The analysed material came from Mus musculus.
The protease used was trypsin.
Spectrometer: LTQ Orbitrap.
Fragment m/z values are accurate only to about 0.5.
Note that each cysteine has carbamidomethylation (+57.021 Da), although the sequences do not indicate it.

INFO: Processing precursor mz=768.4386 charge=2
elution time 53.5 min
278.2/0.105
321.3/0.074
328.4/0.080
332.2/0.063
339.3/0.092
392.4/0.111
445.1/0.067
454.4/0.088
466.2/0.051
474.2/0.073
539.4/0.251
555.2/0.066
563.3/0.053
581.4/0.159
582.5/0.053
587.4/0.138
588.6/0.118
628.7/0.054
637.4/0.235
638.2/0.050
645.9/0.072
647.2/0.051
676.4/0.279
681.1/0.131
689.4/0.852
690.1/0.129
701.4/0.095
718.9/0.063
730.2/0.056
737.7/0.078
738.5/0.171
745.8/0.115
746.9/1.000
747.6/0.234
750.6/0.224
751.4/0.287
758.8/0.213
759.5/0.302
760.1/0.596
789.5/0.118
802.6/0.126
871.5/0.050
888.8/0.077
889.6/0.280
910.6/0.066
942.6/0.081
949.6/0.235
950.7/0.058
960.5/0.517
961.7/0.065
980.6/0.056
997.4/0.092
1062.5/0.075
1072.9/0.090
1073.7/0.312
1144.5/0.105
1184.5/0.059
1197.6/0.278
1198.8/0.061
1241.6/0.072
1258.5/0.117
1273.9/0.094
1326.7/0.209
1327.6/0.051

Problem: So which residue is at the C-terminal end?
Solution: K = lysine.

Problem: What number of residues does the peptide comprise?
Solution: 14 residues long.

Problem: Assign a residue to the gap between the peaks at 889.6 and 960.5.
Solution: A residue mass of 71.0, that of alanine (A), matches the observed gap of 70.9.

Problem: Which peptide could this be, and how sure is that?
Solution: VYSILASTLK(+6)DEGK(+6)
Estimated probability: 99%

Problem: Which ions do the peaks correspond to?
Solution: y3 (339.3) | y4 (454.4) | y6 (701.4) | y7 (802.6) | y8 (889.6) | y9 (960.5) | y10 (1073.7) | y12 (1273.9) | y12^2 (637.4) | y13^2 (718.9) | b11 (1197.6) | b12 (1326.7) | y3-H2O (321.3) | y8-H2O (871.5) | y9-H2O (942.6) | b3-H2O (332.2) | precursor-H2O^2 (759.5) | y9 13C (961.7) | b12 13C (1327.6)

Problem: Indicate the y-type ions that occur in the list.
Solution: y3, y4, y6, y7, y8, y9, y10, y12 and y13.

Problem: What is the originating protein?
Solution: WD repeat-containing protein 1 (Wdr1, O88342), residues 471 to 484.

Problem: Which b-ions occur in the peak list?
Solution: b11 and b12.